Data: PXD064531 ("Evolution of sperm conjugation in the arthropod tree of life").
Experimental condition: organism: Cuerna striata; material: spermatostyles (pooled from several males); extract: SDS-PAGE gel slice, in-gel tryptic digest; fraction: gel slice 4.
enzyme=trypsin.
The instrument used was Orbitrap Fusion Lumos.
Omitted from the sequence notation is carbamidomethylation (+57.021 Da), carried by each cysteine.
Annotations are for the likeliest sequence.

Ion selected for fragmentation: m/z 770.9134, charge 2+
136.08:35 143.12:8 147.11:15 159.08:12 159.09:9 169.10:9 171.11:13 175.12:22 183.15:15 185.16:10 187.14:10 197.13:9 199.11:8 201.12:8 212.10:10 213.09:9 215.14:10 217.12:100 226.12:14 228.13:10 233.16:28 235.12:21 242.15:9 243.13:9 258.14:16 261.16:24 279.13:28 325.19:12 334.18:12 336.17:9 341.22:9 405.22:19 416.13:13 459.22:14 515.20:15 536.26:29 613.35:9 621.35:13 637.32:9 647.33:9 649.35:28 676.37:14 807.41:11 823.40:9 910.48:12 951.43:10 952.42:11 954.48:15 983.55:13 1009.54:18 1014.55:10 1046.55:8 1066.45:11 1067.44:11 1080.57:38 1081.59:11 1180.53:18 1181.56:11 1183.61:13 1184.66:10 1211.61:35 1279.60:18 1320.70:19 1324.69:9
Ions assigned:
159.08 b2
199.11 y2-H2O
217.12 y2
258.14 b3
334.18 PHV internal
405.22 PHVA internal
536.26 PHVAM internal
649.35 PHVAMI internal
676.37 b7
910.48 b9
1009.54 b10
1080.57 b11
1211.61 b12
1324.69 b13
ID: TGVFSALPHVAMIPT
Confidence: confident
Modifications: none
Chemical formula: C71H113N17O19S
Monoisotopic mass: 1539.8119 Da
Error: +0.2 ppm
Backbone bonds with an ion: 8 of 14
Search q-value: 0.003
Cleavage: one end was not made by the enzyme
Order not shown by the fragments: T1-G2, F4-L7, P8-H9, P14-T15